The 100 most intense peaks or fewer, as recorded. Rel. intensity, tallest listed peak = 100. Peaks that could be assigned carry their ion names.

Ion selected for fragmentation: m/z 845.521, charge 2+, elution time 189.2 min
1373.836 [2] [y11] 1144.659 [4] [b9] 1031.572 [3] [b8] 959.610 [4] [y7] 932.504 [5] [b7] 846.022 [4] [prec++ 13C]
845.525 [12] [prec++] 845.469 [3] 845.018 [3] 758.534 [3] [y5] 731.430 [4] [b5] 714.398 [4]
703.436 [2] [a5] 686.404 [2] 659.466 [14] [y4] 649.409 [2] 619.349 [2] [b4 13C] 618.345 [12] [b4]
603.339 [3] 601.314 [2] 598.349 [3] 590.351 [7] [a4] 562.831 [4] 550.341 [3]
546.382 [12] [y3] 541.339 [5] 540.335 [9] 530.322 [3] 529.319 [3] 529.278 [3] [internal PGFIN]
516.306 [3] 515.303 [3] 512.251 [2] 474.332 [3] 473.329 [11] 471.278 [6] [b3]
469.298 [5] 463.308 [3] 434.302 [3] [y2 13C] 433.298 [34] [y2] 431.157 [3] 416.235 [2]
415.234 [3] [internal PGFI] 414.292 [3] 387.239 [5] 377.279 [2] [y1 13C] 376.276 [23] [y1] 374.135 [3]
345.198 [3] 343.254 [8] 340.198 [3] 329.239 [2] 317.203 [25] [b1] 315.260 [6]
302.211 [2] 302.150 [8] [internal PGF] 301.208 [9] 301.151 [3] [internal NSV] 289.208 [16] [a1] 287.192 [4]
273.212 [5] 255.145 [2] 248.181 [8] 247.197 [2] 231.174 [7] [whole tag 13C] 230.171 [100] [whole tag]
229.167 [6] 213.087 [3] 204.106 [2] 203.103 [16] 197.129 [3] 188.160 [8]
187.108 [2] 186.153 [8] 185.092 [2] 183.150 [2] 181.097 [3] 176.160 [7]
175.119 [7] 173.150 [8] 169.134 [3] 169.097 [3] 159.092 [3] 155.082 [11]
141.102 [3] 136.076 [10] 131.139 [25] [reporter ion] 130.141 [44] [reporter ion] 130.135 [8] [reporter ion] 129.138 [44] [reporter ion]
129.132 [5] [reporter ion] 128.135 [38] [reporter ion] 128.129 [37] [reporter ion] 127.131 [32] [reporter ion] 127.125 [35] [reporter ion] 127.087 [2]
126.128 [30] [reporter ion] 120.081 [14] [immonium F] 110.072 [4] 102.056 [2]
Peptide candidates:
#1 (tmt)-SPGFINSVLIGK(tmt), 99%
Modified residues: a TMT 6/10/11-plex tag on the N-terminus and a TMT 6/10/11-plex tag on K12
Formula: C73[13C]8H134N16[15N]2O20
Monoisotopic mass: 1689.0231 Da
Explained intensity: 70%
Bond coverage: 9 of 11
Stretches of unproven order: P2-G3, N6-S7

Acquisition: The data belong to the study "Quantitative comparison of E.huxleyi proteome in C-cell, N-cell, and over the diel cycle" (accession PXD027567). Taxon: Emiliania huxleyi. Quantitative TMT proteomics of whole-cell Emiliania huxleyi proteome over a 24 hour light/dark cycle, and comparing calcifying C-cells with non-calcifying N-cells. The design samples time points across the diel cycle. Digestion of the proteins employed trypsin. Run on Q Exactive HF, fragmented with HCD.